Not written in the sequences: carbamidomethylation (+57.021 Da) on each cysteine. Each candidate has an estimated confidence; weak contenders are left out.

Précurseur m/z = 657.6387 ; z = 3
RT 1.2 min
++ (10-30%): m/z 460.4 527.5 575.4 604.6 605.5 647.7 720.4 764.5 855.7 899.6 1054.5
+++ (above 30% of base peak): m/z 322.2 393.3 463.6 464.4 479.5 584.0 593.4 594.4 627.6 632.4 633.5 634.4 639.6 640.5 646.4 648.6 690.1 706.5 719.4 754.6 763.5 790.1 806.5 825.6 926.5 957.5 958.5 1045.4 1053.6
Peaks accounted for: [(322.2, "y2"), (393.3, "y3"), (463.6, "y8^2"), (464.4, "y4"), (575.4, "y5-18"), (593.4, "y5"), (594.4, "y5 M+1"), (604.6, "b10^2"), (690.1, "b12^2"), (706.5, "y6"), (754.6, "b13^2"), (763.5, "y7"), (764.5, "y7 M+1"), (790.1, "b14^2"), (825.6, "b15^2"), (855.7, "y15^2"), (926.5, "y8")]
Candidates, best first:
  FIEQ[Deamidated]DPEGQYGLEAAFR: fairly confident, 85%
  FIEQDPEGQ[Deamidated]YGLEAAFR: doubtful, 5%
Positional isomers that this scan does not fully resolve.
Modifications: deamidation on Q4; Formula: C89H127N21O30; Calculated monoisotopic mass: 1969.9058 Da; Mass error: -5.8 ppm; Matched intensity: 41%; Cleavages seen: 8 of 16; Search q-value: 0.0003; Order not shown by the fragments: F1-I2, E3-Q9, F16-R17

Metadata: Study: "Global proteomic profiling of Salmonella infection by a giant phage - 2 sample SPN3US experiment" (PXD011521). Protease: trypsin. The peptides were measured on LTQ Orbitrap Velos. Fragments were measured at unit resolution, so match them within 0.5 m/z.